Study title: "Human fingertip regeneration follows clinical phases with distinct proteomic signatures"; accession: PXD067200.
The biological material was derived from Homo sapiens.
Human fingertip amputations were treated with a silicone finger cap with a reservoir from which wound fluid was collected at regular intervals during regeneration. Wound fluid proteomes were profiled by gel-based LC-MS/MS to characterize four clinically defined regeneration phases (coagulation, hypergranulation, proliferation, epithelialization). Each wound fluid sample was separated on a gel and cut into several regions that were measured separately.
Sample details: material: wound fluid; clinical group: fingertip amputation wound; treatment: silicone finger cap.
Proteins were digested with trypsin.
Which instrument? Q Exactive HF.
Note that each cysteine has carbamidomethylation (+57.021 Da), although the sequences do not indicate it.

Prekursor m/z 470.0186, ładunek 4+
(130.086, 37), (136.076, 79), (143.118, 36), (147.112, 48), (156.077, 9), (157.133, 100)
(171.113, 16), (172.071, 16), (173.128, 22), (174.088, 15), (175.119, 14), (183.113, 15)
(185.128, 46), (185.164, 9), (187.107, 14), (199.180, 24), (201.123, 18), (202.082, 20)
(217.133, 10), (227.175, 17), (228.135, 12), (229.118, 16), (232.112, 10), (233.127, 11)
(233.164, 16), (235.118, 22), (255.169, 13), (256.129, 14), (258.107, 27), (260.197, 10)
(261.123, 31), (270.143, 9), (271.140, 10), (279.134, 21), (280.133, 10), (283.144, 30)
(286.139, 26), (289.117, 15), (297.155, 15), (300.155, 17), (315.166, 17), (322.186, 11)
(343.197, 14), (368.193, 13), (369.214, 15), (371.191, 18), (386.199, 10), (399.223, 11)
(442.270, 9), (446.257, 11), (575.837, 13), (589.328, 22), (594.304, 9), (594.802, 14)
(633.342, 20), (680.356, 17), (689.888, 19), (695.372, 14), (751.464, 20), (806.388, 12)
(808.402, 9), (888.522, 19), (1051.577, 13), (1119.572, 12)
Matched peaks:
ion	m/z
y1	147.112
y2	260.197
y6	751.464
y7	888.522
y8	1051.577
y9++	575.837
y10++	633.342
y11++	689.888
b2	185.128
b4	386.199
y1-NH3	130.086
b4-H2O	368.193
a2	157.133
int(LNS-H2O)	297.155
int(LNS)	315.166
Imm-Y	136.076
Candidates, best first:
1. ALNSIIDVYHKYSLIK [0.99]
Elemental formula: C88H141N21O24 | Theoretical neutral mass: 1876.0458 Da | Precursor error: -0.3 ppm | Explained intensity: 39% | Bonds covered: 10 of 15 | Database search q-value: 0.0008 | Organism: Homo sapiens | Residues whose order the peaks leave open: A1-L2, N3-S4, K11-L14